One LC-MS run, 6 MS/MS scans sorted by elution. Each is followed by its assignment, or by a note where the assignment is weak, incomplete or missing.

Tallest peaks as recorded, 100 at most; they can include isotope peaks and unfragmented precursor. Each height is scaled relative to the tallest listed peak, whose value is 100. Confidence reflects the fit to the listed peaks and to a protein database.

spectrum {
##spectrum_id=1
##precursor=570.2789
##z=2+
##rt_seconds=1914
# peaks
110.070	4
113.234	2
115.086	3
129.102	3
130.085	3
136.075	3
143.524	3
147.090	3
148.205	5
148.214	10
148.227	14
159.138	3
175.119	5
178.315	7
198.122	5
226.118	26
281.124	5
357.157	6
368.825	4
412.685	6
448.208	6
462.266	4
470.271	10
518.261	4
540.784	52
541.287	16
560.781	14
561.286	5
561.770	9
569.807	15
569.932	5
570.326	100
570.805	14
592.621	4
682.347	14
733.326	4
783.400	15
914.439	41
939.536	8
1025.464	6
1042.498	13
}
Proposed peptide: PQMTGYVSTR
Confidence: 0.99
Not ruled out: none
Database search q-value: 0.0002
Residues whose order the peaks leave open: G5-Y6, V7-T9
Peak labels:
m/z 136.075: imm Y
m/z 175.119: y1
m/z 198.122: a2
m/z 226.118: b2
m/z 357.157: b3
m/z 462.266: y4
m/z 561.770: p-NH3++
m/z 682.347: y6
m/z 783.400: y7
m/z 914.439: y8
m/z 1025.464: y9-NH3
m/z 1042.498: y9

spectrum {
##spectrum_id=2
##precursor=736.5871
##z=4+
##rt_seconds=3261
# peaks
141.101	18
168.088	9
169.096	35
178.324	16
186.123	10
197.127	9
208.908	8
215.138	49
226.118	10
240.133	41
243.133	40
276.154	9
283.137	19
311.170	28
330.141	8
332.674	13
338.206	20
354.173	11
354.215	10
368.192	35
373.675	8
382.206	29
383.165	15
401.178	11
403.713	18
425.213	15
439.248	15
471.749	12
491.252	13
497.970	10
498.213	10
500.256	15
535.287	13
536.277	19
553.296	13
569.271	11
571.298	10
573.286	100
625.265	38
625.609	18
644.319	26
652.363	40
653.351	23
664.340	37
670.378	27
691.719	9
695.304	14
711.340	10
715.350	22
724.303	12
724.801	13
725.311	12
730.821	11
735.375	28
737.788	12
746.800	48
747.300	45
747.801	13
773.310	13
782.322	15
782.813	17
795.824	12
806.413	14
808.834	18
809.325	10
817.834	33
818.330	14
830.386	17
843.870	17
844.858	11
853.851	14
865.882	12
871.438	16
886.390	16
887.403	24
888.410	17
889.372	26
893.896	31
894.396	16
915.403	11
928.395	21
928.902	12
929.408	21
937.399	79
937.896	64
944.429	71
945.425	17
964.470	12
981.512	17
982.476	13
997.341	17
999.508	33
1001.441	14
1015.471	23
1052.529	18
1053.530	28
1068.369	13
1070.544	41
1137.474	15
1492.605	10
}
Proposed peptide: no peptide assigned

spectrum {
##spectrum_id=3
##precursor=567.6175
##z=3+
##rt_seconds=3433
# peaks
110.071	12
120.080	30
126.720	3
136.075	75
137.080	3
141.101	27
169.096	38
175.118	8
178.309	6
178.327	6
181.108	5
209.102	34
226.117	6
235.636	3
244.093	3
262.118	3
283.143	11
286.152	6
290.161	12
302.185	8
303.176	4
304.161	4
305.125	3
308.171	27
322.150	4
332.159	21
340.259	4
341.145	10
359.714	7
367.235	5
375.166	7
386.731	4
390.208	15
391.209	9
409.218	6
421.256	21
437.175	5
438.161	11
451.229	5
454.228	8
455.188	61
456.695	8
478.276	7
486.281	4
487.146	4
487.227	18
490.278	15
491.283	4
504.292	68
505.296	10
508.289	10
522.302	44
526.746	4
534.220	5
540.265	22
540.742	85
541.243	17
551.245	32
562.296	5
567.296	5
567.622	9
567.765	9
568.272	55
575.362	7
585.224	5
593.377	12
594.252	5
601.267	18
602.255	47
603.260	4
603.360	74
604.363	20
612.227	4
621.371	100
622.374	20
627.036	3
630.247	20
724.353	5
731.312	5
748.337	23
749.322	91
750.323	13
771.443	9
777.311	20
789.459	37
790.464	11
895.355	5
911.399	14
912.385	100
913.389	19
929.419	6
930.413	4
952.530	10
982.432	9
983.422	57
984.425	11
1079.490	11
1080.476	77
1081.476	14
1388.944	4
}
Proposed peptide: HAVITVPAYFN(-nh3)DSQR
Confidence: 0.75
Not ruled out: none
Peak labels:
m/z 110.071: imm H
m/z 120.080: imm F
m/z 136.075: imm Y
m/z 137.080: imm Y isotope
m/z 141.101: internal-PA-CO
m/z 169.096: internal-PA
m/z 175.118: y1
m/z 181.108: a2
m/z 209.102: b2
m/z 286.152: y2-NH3
m/z 290.161: b3-H2O
m/z 302.185: b6-H2O++
m/z 303.176: y2
m/z 308.171: b3
m/z 332.159: internal-PAY
m/z 359.714: b7++
m/z 375.166: y6++
m/z 390.208: y3
m/z 421.256: b4
m/z 456.695: y7++
m/z 487.227: y4-H2O
m/z 504.292: b5-H2O
m/z 505.296: b5-H2O isotope
m/z 522.302: b5
m/z 540.742: y9++
m/z 541.243: y9++ isotope
m/z 585.224: y5-NH3
m/z 593.377: a6
m/z 602.255: y5
m/z 603.260: y5 isotope
m/z 603.360: b6-H2O
m/z 604.363: b6-H2O isotope
m/z 621.371: b6
m/z 622.374: b6 isotope
m/z 731.312: y6-H2O
m/z 749.322: y6
m/z 750.323: y6 isotope
m/z 771.443: b8-H2O
m/z 789.459: b8
m/z 790.464: b8 isotope
m/z 895.355: y7-NH3
m/z 912.385: y7
m/z 913.389: y7 isotope
m/z 952.530: b9
m/z 983.422: y8
m/z 984.425: y8 isotope
m/z 1080.476: y9
m/z 1081.476: y9 isotope

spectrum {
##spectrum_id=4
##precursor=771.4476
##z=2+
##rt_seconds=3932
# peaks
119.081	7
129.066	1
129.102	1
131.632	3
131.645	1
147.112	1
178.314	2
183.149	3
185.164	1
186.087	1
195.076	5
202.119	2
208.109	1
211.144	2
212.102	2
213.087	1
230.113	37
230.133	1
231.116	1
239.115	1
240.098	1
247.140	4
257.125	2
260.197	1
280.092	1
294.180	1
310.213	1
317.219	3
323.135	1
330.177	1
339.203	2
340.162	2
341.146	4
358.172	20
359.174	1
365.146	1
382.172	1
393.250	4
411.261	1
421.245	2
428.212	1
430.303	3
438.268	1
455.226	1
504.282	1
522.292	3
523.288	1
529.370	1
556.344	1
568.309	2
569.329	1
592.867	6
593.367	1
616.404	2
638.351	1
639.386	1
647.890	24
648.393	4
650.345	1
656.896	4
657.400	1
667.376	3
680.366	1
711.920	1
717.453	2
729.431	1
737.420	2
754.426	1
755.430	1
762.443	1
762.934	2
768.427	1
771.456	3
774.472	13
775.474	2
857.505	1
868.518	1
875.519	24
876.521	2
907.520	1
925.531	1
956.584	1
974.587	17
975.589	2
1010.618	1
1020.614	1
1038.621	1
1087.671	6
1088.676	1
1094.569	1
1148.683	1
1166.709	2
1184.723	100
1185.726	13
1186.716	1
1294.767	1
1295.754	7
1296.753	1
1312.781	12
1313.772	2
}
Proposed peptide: TQQPIVTGTSVLGLK
Confidence: 0.99
Not ruled out: none
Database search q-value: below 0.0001
Residues whose order the peaks leave open: T1-Q2
Peak labels:
m/z 129.102: y1-H2O
m/z 147.112: y1
m/z 183.149: internal-PI-CO
m/z 202.119: a2
m/z 211.144: internal-PI
m/z 212.102: b2-H2O
m/z 213.087: b2-NH3
m/z 230.113: b2
m/z 231.116: b2 isotope
m/z 257.125: internal-QQ
m/z 260.197: y2
m/z 310.213: internal-PIV
m/z 317.219: y3
m/z 330.177: a3
m/z 339.203: internal-QPI
m/z 340.162: b3-H2O
m/z 341.146: b3-NH3
m/z 358.172: b3
m/z 359.174: b3 isotope
m/z 411.261: internal-PIVT
m/z 430.303: y4
m/z 438.268: internal-QPIV
m/z 455.226: b4
m/z 529.370: y5
m/z 568.309: b5
m/z 569.329: internal-PIVTGT
m/z 592.867: y12++
m/z 593.367: y12++ isotope
m/z 616.404: y6
m/z 639.386: a6
m/z 647.890: y13-H2O++
m/z 648.393: y13-H2O++ isotope
m/z 650.345: b6-NH3
m/z 656.896: y13++
m/z 657.400: y13++ isotope
m/z 667.376: b6
m/z 711.920: y14-H2O++
m/z 717.453: y7
m/z 762.443: p-H2O++
m/z 762.934: p-NH3++
m/z 768.427: b7
m/z 774.472: y8
m/z 775.474: y8 isotope
m/z 857.505: y9-H2O
m/z 875.519: y9
m/z 876.521: y9 isotope
m/z 956.584: y10-H2O
m/z 974.587: y10
m/z 975.589: y10 isotope
m/z 1087.671: y11
m/z 1088.676: y11 isotope
m/z 1166.709: y12-H2O
m/z 1184.723: y12
m/z 1185.726: y12 isotope
m/z 1294.767: y13-H2O
m/z 1295.754: y13-NH3
m/z 1296.753: y13-NH3 isotope
m/z 1312.781: y13

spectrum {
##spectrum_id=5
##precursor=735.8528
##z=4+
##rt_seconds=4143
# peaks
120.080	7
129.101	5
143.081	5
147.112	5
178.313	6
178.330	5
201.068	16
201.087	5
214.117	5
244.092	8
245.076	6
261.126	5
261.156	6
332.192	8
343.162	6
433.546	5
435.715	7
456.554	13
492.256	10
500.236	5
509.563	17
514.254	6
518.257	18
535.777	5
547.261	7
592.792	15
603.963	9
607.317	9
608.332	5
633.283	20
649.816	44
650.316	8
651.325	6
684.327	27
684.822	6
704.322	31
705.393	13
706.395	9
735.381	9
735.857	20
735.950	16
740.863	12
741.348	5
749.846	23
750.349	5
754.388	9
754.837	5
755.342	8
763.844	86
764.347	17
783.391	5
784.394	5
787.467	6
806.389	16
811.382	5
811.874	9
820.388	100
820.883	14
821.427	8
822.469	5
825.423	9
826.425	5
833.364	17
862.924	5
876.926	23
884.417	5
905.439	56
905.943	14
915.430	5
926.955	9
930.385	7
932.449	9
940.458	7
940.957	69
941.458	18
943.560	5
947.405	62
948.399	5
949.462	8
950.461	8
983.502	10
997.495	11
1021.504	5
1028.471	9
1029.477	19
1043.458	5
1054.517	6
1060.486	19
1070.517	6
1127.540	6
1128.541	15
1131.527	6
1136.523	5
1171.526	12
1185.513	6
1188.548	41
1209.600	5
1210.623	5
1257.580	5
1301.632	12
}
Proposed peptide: YRGHLENISNNC(nem)LIGAINEAN(deam)GEANK
Confidence: 0.99
Not ruled out: none
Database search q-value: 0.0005
Residues whose order the peaks leave open: Y1-H4, L5-N7, G22-E23
Peak labels:
m/z 129.101: y1-H2O
m/z 147.112: y1
m/z 201.087: internal-EA
m/z 244.092: internal-EN
m/z 261.156: y2
m/z 332.192: y3
m/z 433.546: b11+++
m/z 435.715: b7++
m/z 492.256: b8++
m/z 509.563: b12+++
m/z 514.254: b4
m/z 518.257: y5
m/z 535.777: b9++
m/z 547.261: b13+++
m/z 592.792: b10++
m/z 603.963: b15+++
m/z 633.283: y6
m/z 649.816: b11++
m/z 650.316: b11++ isotope
m/z 704.322: y7
m/z 735.857: p++++
m/z 754.837: b12-H2O++
m/z 755.342: b12-H2O++ isotope
m/z 763.844: b12++
m/z 764.347: b12++ isotope
m/z 811.382: b13-H2O++
m/z 811.874: b13-NH3++
m/z 820.388: b13++
m/z 820.883: b13++ isotope
m/z 833.364: y8
m/z 876.926: b14++
m/z 905.439: b15++
m/z 905.943: b15++ isotope
m/z 930.385: y9-NH3
m/z 932.449: b16-NH3++
m/z 940.957: b16++
m/z 941.458: b16++ isotope
m/z 947.405: y9
m/z 983.502: b8
m/z 997.495: b17++
m/z 1043.458: y10-NH3
m/z 1054.517: b18++
m/z 1060.486: y10
m/z 1131.527: y11
m/z 1171.526: y12-NH3
m/z 1188.548: y12
m/z 1301.632: y13

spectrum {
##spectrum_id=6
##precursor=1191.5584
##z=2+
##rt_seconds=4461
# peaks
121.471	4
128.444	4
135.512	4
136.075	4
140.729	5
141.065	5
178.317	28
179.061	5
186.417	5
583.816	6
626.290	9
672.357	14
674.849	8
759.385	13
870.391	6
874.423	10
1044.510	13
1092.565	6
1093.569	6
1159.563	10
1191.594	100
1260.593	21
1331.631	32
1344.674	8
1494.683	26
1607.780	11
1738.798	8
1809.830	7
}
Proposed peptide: TQGASQAMLYATDGIDSPEDLAK
Confidence: 0.99
Not ruled out: none
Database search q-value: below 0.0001
Residues whose order the peaks leave open: T1-Q6, G14-I15, P18-K23
Peak labels:
m/z 136.075: imm Y
m/z 626.290: b7-H2O
m/z 672.357: y6
m/z 759.385: y7
m/z 874.423: y8
m/z 1044.510: y10
m/z 1159.563: y11
m/z 1260.593: y12
m/z 1331.631: y13
m/z 1494.683: y14
m/z 1607.780: y15
m/z 1738.798: y16
m/z 1809.830: y17

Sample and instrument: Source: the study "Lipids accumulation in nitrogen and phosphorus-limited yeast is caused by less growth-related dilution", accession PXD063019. Species listed for the study: Yarrowia lipolytica and Rhodotorula toruloides. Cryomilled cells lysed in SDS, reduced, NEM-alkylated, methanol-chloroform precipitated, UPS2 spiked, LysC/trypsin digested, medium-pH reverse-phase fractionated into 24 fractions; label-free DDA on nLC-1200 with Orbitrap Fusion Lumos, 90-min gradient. Sample details: strain: IFO0880; material: cells; method: label-free data-dependent acquisition, Orbitrap Fusion Lumos. Enzymatic digestion was performed using trypsin. Tandem mass spectra were obtained by HCD.